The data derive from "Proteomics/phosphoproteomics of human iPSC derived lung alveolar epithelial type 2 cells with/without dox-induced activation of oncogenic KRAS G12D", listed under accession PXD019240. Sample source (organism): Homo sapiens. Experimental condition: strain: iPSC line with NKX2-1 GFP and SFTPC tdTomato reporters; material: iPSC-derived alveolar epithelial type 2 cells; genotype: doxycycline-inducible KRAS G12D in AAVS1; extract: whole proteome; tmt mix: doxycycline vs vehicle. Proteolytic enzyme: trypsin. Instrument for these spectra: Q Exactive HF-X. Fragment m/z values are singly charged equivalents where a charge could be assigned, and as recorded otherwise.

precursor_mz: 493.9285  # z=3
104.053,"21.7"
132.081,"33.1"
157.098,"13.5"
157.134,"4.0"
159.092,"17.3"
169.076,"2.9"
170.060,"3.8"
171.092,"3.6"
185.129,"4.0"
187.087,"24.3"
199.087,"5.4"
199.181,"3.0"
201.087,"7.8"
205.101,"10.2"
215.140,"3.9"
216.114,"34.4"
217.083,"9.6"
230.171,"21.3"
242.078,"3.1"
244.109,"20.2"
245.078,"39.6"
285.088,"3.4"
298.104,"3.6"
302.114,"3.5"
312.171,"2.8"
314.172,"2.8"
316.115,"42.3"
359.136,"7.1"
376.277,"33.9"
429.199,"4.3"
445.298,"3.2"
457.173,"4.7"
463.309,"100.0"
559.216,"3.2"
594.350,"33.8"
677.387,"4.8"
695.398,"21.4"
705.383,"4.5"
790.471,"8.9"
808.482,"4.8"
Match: GWDEALLTMSK[TMT6plex]
Est. probability: 0.98
PTMs: a TMT 6/10/11-plex tag on K11 | Chemical formula: C63[13C]4H107N14[15N]O20S | Precursor error: -0.4 ppm | Bond coverage: 8 of 10 | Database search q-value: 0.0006 | Taxon: Homo sapiens | Order not fixed by the main ion series: G1-W2, E4-A5
Peak annotations: y2 = 463.309; int DEA = 316.115; int DE = 245.078; a2 = 216.114; y1 = 376.277; y3 = 594.350; imm(M) = 104.053; y4 = 695.398; intact tag = 230.171; b2 = 244.109; imm(W) = 159.092; int DE-CO = 217.083; y5-H2O = 790.471; int EA = 201.087; b3 = 359.136; y5 = 808.482; y4-H2O = 677.387; int DEAL = 429.199; int AL-CO = 157.134; int AL = 185.129; int LT = 215.140; int DEA-H2O = 298.104; int WD = 302.114; b5 = 559.216; y2-H2O = 445.298; int EAL = 314.172